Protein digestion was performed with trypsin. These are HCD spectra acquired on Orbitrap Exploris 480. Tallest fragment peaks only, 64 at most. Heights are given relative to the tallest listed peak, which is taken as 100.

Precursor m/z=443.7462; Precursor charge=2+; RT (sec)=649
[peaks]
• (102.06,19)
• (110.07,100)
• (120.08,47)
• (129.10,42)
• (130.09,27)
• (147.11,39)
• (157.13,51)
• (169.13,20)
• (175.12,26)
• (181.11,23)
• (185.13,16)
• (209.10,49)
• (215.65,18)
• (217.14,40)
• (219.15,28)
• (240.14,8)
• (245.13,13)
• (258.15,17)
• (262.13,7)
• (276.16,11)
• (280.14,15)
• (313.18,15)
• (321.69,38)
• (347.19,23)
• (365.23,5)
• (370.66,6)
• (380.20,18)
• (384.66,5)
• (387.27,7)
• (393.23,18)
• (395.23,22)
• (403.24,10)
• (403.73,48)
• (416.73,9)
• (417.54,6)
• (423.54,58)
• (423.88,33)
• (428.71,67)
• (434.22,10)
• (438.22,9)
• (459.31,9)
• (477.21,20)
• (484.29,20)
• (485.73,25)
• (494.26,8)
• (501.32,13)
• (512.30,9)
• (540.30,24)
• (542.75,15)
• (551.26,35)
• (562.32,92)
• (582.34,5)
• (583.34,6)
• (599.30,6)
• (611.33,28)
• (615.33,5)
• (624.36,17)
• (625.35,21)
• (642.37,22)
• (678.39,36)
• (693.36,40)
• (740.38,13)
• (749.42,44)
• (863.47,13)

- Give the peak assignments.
  102.06: immonium E
110.07: immonium H
120.08: immonium F
129.10: y1-H2O
130.09: y1-NH3
147.11: y1
181.11: a2
209.10: b2
258.15: y2-H2O
262.13: b3-H2O
276.16: y2
280.14: b3
365.23: a4
393.23: b4
403.24: internal AALF
494.26: y4
512.30: a5
540.30: b5
583.34: a6
611.33: b6
678.39: y6
740.38: b7
749.42: y7

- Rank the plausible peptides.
  * HAALFAEK: 99%